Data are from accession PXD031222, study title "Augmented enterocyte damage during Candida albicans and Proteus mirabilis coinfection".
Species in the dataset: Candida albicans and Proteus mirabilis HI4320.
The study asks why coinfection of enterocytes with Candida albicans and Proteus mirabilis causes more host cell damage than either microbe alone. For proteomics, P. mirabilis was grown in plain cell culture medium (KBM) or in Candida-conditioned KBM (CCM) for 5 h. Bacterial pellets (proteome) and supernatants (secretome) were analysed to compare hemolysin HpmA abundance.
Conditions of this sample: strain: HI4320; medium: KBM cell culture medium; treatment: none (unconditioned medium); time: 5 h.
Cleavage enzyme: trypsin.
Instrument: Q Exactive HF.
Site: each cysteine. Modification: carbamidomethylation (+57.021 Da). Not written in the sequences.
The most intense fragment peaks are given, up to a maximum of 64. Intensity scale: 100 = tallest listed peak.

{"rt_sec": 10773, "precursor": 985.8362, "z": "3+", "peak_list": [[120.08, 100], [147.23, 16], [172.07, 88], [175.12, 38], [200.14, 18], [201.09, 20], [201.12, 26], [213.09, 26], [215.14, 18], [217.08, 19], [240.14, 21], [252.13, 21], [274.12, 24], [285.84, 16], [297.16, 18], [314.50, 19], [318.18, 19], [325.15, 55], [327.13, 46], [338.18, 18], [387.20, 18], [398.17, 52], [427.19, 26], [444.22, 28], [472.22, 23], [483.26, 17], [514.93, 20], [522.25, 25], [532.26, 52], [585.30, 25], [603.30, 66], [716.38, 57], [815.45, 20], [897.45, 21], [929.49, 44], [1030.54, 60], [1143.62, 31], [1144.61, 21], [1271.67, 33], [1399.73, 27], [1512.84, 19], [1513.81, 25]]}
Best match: GNLGFLTDLDPDNALQQLTNVLAGHYR (prob. 0.99)
Monoisotopic mass: 2954.4886 Da
Precursor error: -0.6 ppm
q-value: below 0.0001
Protein match: NAD kinase (nadK, B4F060)
Residues: 103-129
Taxon: Proteus mirabilis
Observed mass: 2954.487 Da
Order not shown by the fragments: G1-N2, L3-A14, G24-H25
Fragment ions: immonium F (120.08), b2 (172.07), y1 (175.12), int(DP) (213.09), int(LT) (215.14), int(TD) (217.08), int(LGF) (318.18), b4-17 (325.15), int(PDN) (327.13), y2 (338.18), int(PDNA) (398.17), b5-17 (472.22), y4 (532.26), b6-17 (585.30), y5 (603.30), y6 (716.38), y7 (815.45), y8 (929.49), y9 (1030.54), y10 (1143.62), y11 (1271.67), y12 (1399.73), y13 (1512.84)